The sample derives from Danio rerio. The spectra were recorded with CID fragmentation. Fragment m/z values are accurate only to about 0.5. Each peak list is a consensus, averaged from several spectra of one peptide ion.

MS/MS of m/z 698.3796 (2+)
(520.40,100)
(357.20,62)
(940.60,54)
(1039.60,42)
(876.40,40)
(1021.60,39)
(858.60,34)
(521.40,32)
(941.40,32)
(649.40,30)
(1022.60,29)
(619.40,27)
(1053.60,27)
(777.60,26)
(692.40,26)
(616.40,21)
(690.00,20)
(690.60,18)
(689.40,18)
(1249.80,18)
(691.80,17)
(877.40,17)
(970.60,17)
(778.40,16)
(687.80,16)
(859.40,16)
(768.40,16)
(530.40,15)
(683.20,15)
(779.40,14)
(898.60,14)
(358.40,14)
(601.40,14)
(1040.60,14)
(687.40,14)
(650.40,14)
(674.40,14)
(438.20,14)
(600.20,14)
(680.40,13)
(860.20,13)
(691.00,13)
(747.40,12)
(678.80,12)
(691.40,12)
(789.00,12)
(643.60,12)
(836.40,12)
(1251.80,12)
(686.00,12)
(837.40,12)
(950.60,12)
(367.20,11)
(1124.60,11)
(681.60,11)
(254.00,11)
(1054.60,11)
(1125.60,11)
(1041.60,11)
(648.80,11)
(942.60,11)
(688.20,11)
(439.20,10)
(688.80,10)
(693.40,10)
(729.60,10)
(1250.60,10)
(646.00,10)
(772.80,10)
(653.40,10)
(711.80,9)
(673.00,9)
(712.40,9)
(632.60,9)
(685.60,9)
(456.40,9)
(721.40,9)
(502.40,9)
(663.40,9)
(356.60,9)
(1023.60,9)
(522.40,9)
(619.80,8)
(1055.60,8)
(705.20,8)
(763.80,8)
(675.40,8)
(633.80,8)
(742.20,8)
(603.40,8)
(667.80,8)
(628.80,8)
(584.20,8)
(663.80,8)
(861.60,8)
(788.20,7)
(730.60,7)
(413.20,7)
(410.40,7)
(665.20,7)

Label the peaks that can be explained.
{"y3": 357.20, "y4": 520.40, "y5": 649.40, "y6": 777.60, "y7": 940.60, "y8": 1053.60, "y9": 1124.60, "b5": 456.40, "b6": 619.40, "b7": 747.40, "b8": 876.40, "b9": 1039.60, "b11": 1249.80, "y4-H2O": 502.40, "b6-H2O": 601.40, "b8-H2O": 858.60, "b9-H2O": 1021.60, "parent-H2O 2+": 689.40, "y3 iso1": 358.40, "y4 iso1": 521.40, "y5 iso1": 650.40, "y6 iso1": 778.40, "b8-H2O iso1": 859.40, "b8 iso1": 877.40, "y7 iso1": 941.40, "b9-H2O iso1": 1022.60, "b9 iso1": 1040.60, "y8 iso1": 1054.60}

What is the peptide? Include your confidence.
ASIALYQEYPLK [very strong, 99%]

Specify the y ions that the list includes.
y3, y4, y5, y6, y7, y8 and y9.

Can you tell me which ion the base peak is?
The signal at m/z 520.40 corresponds to y4, namely the last 4 residues (YPLK), charge 1+.

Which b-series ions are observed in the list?
b5, b6, b7, b8, b9 and b11.

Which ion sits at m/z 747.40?
m/z 747.40 is due to b7, that is, the first 7 residues (ASIALYQ), charge 1+.